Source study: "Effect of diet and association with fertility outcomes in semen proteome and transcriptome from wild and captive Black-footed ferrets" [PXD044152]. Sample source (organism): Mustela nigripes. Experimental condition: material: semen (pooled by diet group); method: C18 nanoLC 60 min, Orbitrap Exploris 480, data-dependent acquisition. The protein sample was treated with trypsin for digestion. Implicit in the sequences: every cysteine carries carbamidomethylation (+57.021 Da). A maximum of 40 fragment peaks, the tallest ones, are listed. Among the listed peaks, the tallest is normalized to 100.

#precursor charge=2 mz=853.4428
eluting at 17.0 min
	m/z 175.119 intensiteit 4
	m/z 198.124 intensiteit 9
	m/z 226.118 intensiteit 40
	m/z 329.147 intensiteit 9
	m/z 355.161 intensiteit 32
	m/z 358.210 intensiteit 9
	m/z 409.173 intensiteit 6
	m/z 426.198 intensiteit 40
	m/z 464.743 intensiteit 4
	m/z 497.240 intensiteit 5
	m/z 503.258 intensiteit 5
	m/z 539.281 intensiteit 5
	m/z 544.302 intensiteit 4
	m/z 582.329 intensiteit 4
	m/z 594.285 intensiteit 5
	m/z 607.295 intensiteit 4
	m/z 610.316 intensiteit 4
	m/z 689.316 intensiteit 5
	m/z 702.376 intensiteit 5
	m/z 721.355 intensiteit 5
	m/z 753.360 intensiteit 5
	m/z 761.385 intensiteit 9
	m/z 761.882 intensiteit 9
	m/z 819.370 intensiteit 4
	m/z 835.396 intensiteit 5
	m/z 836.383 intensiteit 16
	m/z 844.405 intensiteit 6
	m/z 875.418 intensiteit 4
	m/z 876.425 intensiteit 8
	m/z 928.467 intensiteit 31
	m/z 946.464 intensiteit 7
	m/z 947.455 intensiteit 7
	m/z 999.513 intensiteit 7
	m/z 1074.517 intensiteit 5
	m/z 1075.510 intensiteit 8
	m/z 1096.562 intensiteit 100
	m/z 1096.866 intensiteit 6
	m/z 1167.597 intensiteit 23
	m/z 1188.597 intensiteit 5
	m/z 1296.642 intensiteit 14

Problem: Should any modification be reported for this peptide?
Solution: No reportable modification.

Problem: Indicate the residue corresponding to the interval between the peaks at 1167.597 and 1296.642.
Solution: A gap of 129.045 fits glutamate (E), residue mass 129.043.

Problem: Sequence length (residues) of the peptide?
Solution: 18 amino acid residues.

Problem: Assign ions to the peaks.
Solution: 358.210 = y_4; 544.302 = y_6 +SV; 702.376 = y_8 +AS; 928.467 = y_10 +PE; 464.743 = y_10(2+); 999.513 = y_11 +A; 1096.562 = y_12 +P; 1167.597 = y_13 +A; 1296.642 = y_14 +E; 761.385 = y_16(2+) +PQ; 539.281 = b_5; 610.316 = b_6 +A; 198.124 = internal PQ-CO; 226.118 = internal PQ; 329.147 = internal QEA; 355.161 = internal PQE; 426.198 = internal PQEA; 594.285 = internal PQEAPA; 761.882 = y_16(2+) iso1

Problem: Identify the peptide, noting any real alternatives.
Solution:
1. ALPQEAPAPEASSVGGPK | 99%
Probably co-isolated: QCQTLQASVADAEQR [z=2] - 175.119 = y_1; 503.258 = y_4; 689.316 = y_6; 875.418 = y_8; 1074.517 = y_10